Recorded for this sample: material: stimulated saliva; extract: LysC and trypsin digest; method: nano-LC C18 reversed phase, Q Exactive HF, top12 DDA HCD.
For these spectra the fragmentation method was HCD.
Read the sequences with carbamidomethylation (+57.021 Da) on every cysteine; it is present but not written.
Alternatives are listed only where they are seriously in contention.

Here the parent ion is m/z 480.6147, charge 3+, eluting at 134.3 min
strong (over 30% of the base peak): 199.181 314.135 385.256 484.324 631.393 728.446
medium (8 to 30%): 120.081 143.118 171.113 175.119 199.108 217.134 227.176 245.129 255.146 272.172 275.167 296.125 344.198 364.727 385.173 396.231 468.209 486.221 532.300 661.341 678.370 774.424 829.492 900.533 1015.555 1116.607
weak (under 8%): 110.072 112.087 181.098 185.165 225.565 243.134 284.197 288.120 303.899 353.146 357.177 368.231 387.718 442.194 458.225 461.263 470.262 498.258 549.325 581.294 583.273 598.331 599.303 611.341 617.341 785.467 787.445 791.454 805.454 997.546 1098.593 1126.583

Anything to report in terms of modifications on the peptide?
Modifications to report: none.

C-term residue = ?
Arginine, R.

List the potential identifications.
ILPTDATPFVLPR (confident)

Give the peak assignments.
y1 (175.119), y2 (272.172), y3 (385.256), y4 (484.324), y5 (631.393), y6 (728.446), y6^2 (364.727), y7 (829.492), y8 (900.533), y9 (1015.555), y10 (1116.607), b2 (227.176), b6 (611.341), y2-17 (255.146), y3-17 (368.231), y9-18 (997.546), y10-18 (1098.593), y11-18^2 (598.331), a2 (199.181), internal PT-28 (171.113), internal PT-18 (181.098), internal PT (199.108), internal PF-28 (217.134), internal PF (245.129), internal TDA (288.120), internal PTD-18 (296.125), internal PTD (314.135), internal PFV (344.198), internal PTDA (385.173), internal PTDAT (486.221), internal PTDATP (583.273), Imm-R-17 (112.087), Imm-F (120.081)

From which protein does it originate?
BPI fold-containing family B member 2 (BPIFB2, Q8N4F0), residues 234 to 246.